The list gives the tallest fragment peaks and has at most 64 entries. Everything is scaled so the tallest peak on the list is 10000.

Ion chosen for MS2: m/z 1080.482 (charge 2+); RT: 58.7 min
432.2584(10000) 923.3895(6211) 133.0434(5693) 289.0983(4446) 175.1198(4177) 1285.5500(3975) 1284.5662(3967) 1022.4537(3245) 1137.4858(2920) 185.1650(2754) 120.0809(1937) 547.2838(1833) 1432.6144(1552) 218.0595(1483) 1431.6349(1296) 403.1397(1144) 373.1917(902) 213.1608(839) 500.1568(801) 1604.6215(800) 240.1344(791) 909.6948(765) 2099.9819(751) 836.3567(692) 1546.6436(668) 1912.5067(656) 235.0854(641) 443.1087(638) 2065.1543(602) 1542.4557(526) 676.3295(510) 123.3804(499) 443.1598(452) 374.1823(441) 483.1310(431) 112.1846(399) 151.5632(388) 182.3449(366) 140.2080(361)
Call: VLC[Carbamidomethyl]GANNFFDVSC[Carbamidomethyl]EDGTVR
Confidence in the match: 99%
Modified residues: carbamidomethylation on C3 and carbamidomethylation on C13
Theoretical neutral mass: 2158.9412 Da
Share of listed intensity explained: 77%
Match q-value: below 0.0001
Protein: Small ribosomal subunit biogenesis GTPase RsgA (rsgA, A0A0B7GX49)
Protein positions: 11-29
Neutral mass: 2158.949 Da
Peak labels:
432.2584(10000)[y4] 923.3895(6211)[y8] 133.0434(5693)[imm C(cam)] 289.0983(4446)[int. C[Carbamidomethyl]GA] 175.1198(4177)[y1] 1285.5500(3975)[?] 1284.5662(3967)[y11] 1022.4537(3245)[y9] 1137.4858(2920)[y10] 185.1650(2754)[a2] 120.0809(1937)[imm F] 547.2838(1833)[y5] 1432.6144(1552)[?] 218.0595(1483)[int. C[Carbamidomethyl]G] 1431.6349(1296)[y12] 403.1397(1144)[int. C[Carbamidomethyl]GAN] 373.1917(902)[b3] 213.1608(839)[b2] 500.1568(801)[?] 1604.6215(800)[?] 240.1344(791)[?] 909.6948(765)[?] 2099.9819(751)[?] 836.3567(692)[y7] 1546.6436(668)[?] 1912.5067(656)[?] 235.0854(641)[?] 443.1087(638)[?] 2065.1543(602)[?] 1542.4557(526)[?] 676.3295(510)[y6] 123.3804(499)[?] 443.1598(452)[?] 374.1823(441)[?] 483.1310(431)[?] 112.1846(399)[?] 151.5632(388)[?] 182.3449(366)[?] 140.2080(361)[?]

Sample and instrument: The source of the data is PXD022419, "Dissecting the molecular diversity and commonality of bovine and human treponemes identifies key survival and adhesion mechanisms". Experimental condition: material: cell pellet. Digestion: trypsin. Acquisition instrument: Q Exactive.